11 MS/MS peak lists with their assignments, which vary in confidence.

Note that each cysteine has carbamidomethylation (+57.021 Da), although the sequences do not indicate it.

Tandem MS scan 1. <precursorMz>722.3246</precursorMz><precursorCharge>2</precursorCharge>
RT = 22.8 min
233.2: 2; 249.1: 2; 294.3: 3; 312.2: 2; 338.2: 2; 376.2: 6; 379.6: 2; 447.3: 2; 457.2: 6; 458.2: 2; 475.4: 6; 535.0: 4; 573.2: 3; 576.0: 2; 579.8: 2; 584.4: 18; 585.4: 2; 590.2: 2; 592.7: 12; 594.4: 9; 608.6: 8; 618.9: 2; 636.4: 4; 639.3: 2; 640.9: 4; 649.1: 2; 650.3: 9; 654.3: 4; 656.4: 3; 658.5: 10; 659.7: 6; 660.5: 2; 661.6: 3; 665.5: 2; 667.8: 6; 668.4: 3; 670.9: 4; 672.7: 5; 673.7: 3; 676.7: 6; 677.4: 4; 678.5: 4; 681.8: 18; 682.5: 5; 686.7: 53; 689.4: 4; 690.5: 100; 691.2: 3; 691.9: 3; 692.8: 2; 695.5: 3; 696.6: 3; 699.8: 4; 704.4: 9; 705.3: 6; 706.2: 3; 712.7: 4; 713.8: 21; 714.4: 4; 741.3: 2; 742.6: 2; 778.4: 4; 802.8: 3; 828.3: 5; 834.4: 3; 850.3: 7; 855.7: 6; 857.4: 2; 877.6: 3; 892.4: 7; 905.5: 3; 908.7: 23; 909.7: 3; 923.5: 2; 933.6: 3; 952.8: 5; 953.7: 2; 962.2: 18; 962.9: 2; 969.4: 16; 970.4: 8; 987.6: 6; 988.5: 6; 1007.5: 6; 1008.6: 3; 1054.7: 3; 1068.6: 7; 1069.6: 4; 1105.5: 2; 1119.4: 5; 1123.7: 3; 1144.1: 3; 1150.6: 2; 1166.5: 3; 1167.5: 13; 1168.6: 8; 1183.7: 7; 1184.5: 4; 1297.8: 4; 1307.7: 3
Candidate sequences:
- M[Oxidation]IDVNNFHYM[Oxidation]K - 99%
Modifications: oxidation on M1 and oxidation on M10
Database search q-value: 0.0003
Precursor neutral mass: 1442.635 Da
Order not fixed by the main ion series: M1-I2, N5-F7, H8-Y9, M10-K11
Annotated peaks:
mz,ion
969.4,y7
592.7,y9^2+
594.4,y4
1183.7,y9
1068.6,y8
850.3,b7
376.2,b3
475.4,b4
1069.6,y8 M+1
1184.5,y9 M+1
1166.5,y9-NH3
294.3,y2
233.2,a2
1150.6,b9
447.3,a4

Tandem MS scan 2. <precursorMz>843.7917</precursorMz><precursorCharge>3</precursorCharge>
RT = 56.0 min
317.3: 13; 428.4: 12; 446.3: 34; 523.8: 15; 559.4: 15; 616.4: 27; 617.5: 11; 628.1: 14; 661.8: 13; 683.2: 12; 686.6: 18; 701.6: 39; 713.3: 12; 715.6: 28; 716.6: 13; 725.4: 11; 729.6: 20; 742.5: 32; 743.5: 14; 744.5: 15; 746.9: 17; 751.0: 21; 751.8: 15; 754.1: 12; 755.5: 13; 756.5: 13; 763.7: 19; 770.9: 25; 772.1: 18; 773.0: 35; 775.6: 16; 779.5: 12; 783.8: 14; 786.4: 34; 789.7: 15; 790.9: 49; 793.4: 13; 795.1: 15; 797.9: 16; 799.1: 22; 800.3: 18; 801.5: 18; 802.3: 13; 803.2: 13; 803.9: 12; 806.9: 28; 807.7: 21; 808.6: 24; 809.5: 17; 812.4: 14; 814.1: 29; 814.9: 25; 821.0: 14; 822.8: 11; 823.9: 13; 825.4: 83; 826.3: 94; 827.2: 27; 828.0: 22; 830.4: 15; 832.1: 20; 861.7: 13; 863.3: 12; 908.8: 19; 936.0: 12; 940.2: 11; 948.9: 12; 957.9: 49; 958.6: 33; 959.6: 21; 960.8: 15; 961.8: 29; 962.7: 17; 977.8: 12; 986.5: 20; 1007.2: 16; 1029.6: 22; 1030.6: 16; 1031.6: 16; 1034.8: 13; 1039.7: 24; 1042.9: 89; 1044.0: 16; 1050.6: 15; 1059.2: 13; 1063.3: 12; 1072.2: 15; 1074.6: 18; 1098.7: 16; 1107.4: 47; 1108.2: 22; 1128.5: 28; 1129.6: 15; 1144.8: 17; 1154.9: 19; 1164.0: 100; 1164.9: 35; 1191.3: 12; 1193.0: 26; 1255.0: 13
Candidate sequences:
- IFSLKGNEALAQEVADQVGIELGK - 99%
Modifications: none
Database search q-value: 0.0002
Protein's organism: Staphylococcus aureus
Precursor neutral mass: 2528.353 Da
Order not fixed by the main ion series: I1-E8, A9-E13, D16-Q17, G23-K24
Annotated peaks:
mz,ion
1164.0,b22^2+
1042.9,b20^2+
957.9,b18^2+
1107.4,b21^2+
701.6,b13^2+
446.3,y4
786.4,b15^2+
958.6,y9
715.6,y7
616.4,y6
1029.6,y10
751.0,b14^2+
959.6,y9 M+1
1030.6,y10 M+1
559.4,y5
821.0,y16^2+
317.3,y3
716.6,y7 M+1
617.5,y6 M+1

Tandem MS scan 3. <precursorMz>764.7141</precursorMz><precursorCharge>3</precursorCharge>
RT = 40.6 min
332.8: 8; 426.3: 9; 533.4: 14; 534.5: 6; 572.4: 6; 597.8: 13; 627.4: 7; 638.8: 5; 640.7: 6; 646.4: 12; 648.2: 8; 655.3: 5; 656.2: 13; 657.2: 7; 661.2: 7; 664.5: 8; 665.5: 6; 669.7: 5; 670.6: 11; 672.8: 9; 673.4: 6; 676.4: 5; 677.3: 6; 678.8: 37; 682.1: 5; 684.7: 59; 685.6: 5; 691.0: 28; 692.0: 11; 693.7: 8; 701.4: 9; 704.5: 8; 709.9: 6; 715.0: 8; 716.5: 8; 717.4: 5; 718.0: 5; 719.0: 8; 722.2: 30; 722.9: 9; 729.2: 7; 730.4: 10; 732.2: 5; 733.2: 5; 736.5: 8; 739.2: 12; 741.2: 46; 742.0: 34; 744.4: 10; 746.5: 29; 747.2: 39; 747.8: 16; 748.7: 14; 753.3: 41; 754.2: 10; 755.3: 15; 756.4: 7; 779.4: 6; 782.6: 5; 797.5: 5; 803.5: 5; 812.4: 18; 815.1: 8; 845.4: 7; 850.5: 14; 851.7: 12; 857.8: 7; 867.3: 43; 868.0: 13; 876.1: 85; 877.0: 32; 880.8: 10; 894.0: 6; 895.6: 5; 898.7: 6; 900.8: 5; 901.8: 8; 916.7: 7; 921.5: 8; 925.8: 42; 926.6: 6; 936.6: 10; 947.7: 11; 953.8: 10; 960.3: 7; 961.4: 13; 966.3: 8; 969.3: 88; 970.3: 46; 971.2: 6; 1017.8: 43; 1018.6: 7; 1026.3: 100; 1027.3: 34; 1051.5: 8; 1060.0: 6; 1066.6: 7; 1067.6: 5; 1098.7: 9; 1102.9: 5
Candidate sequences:
- AGINSVQELADKSEADMMKVR - 99%
Modifications: none
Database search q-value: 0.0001
Protein's organism: Staphylococcus aureus
Precursor neutral mass: 2291.120 Da
Order not fixed by the main ion series: G2-I3, A10-D11, S13-E14, M18-R21
Annotated peaks:
mz,ion
1026.3,y18^2+
969.3,y17^2+
876.1,y15^2+
684.7,y18^3+
741.2,y20^3+
925.8,y16^2+
747.2,y13^2+
722.2,b14^2+ or y19^3+
691.0,y12^2+
812.4,y14^2+
533.4,y4
850.5,y7
597.8,y10^2+
961.4,y8-H2O
880.8,b17^2+
1098.7,b11
664.5,y5
332.8,y5^2+
815.1,b16^2+
1066.6,y9
534.5,y4 M+1
779.4,y6
1067.6,y9 M+1

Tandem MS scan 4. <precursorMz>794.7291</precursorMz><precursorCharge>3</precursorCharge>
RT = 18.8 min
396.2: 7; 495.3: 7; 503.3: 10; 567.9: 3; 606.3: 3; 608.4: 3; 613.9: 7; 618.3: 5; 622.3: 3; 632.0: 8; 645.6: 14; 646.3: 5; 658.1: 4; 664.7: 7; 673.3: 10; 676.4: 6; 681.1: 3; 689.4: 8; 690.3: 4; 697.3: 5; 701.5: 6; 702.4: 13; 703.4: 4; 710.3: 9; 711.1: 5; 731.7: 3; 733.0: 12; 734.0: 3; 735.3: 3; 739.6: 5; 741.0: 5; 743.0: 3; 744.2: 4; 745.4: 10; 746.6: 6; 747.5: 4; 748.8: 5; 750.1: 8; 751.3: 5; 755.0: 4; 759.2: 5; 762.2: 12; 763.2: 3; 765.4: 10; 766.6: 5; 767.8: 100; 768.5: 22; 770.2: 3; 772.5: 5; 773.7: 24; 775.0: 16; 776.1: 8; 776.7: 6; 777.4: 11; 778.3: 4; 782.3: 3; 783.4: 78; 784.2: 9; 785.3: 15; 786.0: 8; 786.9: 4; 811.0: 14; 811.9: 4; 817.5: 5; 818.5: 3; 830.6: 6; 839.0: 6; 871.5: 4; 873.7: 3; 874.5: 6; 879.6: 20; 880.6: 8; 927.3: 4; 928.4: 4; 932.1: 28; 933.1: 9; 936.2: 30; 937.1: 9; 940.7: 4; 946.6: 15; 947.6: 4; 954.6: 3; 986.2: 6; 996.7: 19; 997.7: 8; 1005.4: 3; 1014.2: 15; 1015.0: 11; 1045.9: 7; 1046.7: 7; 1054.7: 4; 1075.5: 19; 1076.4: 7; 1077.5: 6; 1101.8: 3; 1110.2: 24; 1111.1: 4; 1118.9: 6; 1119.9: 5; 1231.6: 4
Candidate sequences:
- QGGLGVIHKNM[Oxidation]GVEEQADEVQK - 99%
Modifications: oxidation on M11
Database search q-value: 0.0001
Protein's organism: Staphylococcus aureus
Precursor neutral mass: 2381.165 Da
Order not fixed by the main ion series: Q1-L4, G5-V6, K9-M11, G12-V13, E19-K22
Annotated peaks:
mz,ion
783.4,b15^2+
936.2,y16^2+
879.6,y15^2+
1075.5,y9
1014.2,y18^2+
946.6,y8
811.0,y14^2+
645.6,b13-H2O^2+
745.4,b8-NH3
503.3,y4
689.4,y6
1076.4,y9 M+1
746.6,b8-NH3 M+1
817.5,y7
618.3,y5
690.3,y6 M+1
947.6,y8 M+1
1231.6,y11
818.5,y7 M+1

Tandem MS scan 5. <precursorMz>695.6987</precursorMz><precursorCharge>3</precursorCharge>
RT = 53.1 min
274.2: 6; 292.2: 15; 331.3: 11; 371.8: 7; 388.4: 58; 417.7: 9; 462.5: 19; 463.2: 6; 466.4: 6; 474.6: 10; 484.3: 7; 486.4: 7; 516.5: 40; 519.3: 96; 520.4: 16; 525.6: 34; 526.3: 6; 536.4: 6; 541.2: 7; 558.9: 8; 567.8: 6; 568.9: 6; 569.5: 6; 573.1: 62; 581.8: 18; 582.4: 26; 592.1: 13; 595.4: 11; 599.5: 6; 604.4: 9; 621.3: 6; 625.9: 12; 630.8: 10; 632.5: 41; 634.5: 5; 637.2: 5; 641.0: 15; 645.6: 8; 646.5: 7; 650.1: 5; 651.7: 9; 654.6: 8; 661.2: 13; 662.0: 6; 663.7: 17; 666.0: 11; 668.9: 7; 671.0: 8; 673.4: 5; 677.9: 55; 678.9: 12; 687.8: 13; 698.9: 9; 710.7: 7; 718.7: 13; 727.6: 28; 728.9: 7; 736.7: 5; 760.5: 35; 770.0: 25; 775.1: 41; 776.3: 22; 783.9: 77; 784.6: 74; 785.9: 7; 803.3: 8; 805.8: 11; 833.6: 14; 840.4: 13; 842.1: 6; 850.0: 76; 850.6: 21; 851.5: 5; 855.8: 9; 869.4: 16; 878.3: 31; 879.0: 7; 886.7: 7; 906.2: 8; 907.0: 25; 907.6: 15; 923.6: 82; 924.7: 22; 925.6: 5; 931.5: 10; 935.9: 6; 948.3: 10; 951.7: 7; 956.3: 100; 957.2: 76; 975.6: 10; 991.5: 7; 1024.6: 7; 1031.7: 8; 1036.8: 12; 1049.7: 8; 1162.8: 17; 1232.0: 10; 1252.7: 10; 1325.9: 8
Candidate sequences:
- TAYKGALQDTIYQLMGGVR - 99%
Modifications: none
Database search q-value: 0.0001
Protein's organism: Staphylococcus aureus
Precursor neutral mass: 2084.074 Da
Order not fixed by the main ion series: T1-Q8
Annotated peaks:
mz,ion
956.3,b18^2+
519.3,y5
923.6,y8
783.9,b14^2+
573.1,b11-H2O^2+
388.4,y4
632.5,y6
775.1,b14-H2O^2+
516.5,b10-H2O^2+
760.5,y7
525.6,b10^2+
878.3,b16^2+
727.6,b13^2+
924.7,y8 M+1
462.5,y8^2+
581.8,b11^2+
1162.8,b11
663.7,b12^2+
520.4,y5 M+1
833.6,b8
718.7,b13-H2O^2+
1036.8,y9
331.3,y3
1252.7,y11
931.5,b9-NH3
948.3,y17-H2O^2+
1325.9,b12
1049.7,b10
274.2,y2
569.5,y10^2+

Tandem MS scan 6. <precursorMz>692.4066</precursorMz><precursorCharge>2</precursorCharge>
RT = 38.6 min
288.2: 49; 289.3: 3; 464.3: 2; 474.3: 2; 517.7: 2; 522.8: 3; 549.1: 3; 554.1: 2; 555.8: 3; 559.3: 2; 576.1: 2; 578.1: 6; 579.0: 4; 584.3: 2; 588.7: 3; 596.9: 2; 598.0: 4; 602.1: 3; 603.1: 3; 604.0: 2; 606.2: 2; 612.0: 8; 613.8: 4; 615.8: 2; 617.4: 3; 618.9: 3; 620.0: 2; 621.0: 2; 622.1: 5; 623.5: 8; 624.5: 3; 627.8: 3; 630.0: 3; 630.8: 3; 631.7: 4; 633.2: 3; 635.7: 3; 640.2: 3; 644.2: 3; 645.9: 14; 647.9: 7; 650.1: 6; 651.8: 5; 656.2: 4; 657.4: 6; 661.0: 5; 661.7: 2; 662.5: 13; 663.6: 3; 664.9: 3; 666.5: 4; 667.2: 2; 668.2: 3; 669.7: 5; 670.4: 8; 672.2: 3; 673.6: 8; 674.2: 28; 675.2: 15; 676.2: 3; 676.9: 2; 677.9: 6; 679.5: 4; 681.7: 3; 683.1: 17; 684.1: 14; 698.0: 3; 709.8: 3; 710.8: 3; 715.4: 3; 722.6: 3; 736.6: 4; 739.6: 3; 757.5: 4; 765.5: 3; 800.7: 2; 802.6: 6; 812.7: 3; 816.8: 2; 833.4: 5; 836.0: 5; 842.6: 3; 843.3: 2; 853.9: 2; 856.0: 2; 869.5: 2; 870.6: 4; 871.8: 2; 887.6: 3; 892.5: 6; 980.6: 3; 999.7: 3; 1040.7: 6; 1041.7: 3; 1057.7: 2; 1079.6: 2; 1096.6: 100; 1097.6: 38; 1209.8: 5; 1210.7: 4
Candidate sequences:
- NLVGILTNRDLR - 98%
Modifications: none
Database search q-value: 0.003
Protein's organism: Staphylococcus aureus
Precursor neutral mass: 1382.799 Da
Order not fixed by the main ion series: N1-V3, G4-I5, L6-N8, R9-D10
Annotated peaks:
mz,ion
1096.6,b10
288.2,y2
1097.6,b10 M+1
683.1,p-H2O^2+
1209.8,b11
1210.7,b11 M+1
887.6,y7
869.5,y7-H2O
1057.7,y9
559.3,y4

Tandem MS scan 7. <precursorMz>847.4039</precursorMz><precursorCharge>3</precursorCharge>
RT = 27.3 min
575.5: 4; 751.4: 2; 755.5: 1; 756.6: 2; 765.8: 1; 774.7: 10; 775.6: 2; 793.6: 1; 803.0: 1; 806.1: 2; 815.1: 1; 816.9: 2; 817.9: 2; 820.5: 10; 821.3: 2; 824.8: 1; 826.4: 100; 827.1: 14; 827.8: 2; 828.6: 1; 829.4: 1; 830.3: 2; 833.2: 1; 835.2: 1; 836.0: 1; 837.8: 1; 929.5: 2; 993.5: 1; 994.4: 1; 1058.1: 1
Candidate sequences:
- AGM[Oxidation]GYTGSHDLRELREEAQFTR - 60%
Precursor neutral mass: 2539.190 Da
Annotated peaks:
mz,ion
774.7,y12^2+
575.5,y9^2+

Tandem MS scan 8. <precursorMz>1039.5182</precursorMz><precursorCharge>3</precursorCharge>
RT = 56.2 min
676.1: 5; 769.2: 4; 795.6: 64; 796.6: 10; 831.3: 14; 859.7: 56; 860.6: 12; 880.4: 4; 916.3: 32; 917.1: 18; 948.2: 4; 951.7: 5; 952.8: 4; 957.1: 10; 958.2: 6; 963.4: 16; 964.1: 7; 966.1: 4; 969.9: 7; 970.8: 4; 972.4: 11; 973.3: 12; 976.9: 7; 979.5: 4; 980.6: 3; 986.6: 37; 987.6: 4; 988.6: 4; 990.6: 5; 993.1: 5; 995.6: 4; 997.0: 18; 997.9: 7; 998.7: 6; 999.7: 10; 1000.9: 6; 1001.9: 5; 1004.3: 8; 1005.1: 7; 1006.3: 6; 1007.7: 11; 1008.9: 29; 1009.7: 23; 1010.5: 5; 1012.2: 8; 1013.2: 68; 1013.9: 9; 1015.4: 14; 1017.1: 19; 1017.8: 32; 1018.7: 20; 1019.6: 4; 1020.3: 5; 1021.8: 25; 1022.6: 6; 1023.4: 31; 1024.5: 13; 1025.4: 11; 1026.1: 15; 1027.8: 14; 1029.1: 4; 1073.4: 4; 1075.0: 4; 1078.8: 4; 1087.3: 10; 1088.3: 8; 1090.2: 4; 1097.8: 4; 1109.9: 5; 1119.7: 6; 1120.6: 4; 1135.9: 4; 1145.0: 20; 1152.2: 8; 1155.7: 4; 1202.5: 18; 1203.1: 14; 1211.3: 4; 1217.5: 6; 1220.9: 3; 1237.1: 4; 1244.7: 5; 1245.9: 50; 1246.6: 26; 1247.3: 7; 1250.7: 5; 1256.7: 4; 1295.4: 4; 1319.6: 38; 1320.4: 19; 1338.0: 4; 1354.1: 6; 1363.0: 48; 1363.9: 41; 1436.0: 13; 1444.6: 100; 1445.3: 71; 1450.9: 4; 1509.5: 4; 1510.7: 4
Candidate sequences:
- TQYSFSDDQTLLGAPSGFEITIRELEAK - 90%
Modifications: none
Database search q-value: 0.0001
Protein's organism: Staphylococcus aureus
Precursor neutral mass: 3115.533 Da
Order not fixed by the main ion series: T1-Q2, Q9-T10, P15-K28
Annotated peaks:
mz,ion
1444.6,y26^2+
795.6,y14^2+
859.7,y16^2+
1245.9,y23^2+
1363.0,y25^2+
1319.6,y24^2+
916.3,y17^2+
1023.4,y19^2+ or b19^2+
1145.0,y21^2+
1202.5,y22^2+
831.3,y15^2+
972.4,y18^2+
1087.3,y20^2+

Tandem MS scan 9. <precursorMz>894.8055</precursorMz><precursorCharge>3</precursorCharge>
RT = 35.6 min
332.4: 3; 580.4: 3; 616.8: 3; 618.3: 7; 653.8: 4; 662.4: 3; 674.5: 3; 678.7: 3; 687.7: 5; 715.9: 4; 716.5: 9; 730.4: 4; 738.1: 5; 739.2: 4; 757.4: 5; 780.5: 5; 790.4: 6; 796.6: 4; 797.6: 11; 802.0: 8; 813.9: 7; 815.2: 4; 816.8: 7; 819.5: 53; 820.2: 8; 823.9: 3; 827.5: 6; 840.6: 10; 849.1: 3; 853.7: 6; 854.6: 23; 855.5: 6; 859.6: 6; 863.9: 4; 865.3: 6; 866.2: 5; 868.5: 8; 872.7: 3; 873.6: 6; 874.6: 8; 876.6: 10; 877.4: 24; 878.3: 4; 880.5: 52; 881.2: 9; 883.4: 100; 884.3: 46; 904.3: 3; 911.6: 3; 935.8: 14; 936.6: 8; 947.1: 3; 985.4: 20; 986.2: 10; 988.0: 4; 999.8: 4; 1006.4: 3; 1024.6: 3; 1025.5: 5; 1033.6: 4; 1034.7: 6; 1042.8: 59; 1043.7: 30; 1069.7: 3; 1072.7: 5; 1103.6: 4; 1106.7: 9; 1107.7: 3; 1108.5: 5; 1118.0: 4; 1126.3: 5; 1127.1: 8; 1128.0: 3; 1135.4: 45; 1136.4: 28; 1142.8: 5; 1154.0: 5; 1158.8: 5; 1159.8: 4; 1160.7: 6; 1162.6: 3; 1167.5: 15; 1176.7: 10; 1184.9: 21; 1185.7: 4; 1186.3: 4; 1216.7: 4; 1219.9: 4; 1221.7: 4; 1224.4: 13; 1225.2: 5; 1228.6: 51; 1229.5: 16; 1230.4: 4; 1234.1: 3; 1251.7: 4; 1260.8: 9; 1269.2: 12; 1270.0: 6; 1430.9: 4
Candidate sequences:
- QVSVGKDVYLYGTINNRTGWVNAK - 99%
Modifications: none
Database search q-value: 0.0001
Precursor neutral mass: 2681.395 Da
Order not fixed by the main ion series: Q1-S3, Y9-L10, G12-N15, R17-K24
Annotated peaks:
mz,ion
1042.8,y18^2+
819.5,b15^2+
1135.4,y20^2+
1184.9,y21^2+
985.4,y17^2+
1167.5,b21-H2O^2+ or b21-NH3^2+
935.8,y16^2+
797.6,y14^2+
876.6,b16^2+
1106.7,y19^2+
1430.9,y13
715.9,y13^2+

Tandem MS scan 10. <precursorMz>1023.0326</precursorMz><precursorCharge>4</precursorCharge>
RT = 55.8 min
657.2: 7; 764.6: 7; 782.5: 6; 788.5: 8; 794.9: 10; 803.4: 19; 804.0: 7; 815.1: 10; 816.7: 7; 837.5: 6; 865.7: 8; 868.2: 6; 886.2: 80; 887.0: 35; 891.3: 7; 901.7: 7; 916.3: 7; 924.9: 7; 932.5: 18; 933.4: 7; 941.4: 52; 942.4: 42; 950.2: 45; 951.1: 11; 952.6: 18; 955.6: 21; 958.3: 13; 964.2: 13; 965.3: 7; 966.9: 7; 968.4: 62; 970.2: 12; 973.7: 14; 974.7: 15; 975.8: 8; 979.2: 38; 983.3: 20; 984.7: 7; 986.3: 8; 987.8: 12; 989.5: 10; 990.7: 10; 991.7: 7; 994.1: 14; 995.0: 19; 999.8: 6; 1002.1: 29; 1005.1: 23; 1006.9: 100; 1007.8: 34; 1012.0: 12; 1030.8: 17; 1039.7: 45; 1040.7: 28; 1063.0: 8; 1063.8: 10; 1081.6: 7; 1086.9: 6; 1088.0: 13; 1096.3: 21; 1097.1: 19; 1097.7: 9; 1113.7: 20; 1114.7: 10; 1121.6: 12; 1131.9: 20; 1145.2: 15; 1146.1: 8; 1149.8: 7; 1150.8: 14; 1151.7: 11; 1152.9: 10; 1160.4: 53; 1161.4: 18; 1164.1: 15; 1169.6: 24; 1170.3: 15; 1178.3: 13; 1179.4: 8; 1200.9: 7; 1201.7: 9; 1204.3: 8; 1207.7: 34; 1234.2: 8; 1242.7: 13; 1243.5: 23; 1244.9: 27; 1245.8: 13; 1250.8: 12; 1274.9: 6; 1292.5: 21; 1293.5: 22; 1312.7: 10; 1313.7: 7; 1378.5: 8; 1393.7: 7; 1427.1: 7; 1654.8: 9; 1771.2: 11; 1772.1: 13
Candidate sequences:
- YGHILNEFFEQKVEETLIQPTFIYGHPTEISPLAK - 99%
Modifications: none
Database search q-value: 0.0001
Precursor neutral mass: 4088.101 Da
Order not fixed by the main ion series: Y1-H3, I4-F9, E10-Q11, T21-I23, G25-H26, P27-K35
Annotated peaks:
mz,ion
1006.9,y18^2+
886.2,y16^2+
1160.4,b19^2+
1039.7,b17^2+
950.2,y17^2+
1244.9,y32^3+
955.6,y9
1096.3,b18^2+
1292.5,y23^2+
983.3,b16^2+
1113.7,y20^2+
803.4,b13^2+
932.5,b15^2+
1242.7,y22^2+
1178.3,y21^2+
1121.6,b9
1312.7,y12
1378.5,b11
1063.0,y19^2+
1313.7,y12 M+1
1149.8,y11
868.2,b14^2+
837.5,y15^2+

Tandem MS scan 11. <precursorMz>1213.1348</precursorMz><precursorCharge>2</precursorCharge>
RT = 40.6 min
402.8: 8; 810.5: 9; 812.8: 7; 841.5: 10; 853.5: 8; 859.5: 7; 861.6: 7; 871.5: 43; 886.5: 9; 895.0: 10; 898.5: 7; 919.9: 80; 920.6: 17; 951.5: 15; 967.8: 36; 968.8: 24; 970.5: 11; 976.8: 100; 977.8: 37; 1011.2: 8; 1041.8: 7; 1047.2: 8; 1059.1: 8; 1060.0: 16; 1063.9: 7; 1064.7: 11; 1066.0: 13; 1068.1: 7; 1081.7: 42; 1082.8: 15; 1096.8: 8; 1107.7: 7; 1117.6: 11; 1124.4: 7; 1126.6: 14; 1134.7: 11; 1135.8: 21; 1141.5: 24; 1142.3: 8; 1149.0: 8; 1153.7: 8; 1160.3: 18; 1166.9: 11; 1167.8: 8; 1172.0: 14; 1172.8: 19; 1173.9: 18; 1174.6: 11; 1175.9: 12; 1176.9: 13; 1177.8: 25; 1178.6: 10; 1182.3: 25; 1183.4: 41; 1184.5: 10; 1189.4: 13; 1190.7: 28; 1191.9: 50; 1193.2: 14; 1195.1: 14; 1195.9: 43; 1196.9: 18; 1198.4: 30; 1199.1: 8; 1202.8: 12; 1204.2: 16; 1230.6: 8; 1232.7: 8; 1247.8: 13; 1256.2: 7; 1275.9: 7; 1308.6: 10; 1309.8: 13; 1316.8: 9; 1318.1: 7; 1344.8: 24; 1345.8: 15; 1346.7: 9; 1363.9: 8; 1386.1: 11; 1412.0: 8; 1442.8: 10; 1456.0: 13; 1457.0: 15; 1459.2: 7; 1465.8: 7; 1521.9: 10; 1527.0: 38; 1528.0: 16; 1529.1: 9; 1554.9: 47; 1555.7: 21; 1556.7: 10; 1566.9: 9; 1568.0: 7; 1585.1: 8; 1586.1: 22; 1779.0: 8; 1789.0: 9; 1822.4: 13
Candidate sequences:
- SGSIENPREFINPLPHISYVR - 99%
Modifications: none
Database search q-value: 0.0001
Protein's organism: Staphylococcus aureus
Precursor neutral mass: 2424.255 Da
Order not fixed by the main ion series: S1-G2, S3-E5, P7-R8, P13-L14, P15-H16, I17-R21
Annotated peaks:
mz,ion
976.8,y16^2+
919.9,y15^2+
1554.9,b14
1195.9,y10
871.5,y7
1081.7,y9
1177.8,y10-H2O
1344.8,b12
1141.5,y19^2+
1555.7,b14 M+1
1196.9,y10 M+1
1204.2,p-H2O^2+
1082.8,y9 M+1
1345.8,b12 M+1
1456.0,y12
970.5,b9
1064.7,y9-NH3
1117.6,b10
1178.6,y10-H2O M+1
1308.6,y11
841.5,b8
1566.9,y13-H2O
1789.0,b16
1230.6,b11
853.5,y7-H2O
1585.1,y13

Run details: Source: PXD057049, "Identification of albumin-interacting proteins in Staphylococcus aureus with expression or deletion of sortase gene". The origin of the sample is Staphylococcus aureus. Experimental condition: genotype: wild type; treatment: albumin bait; extract: albumin pull-down. Proteolysis: trypsin. Peptides were fragmented with CID and the spectra were recorded on LTQ Orbitrap Elite. Fragment masses are of low resolution, good to about 0.5 m/z.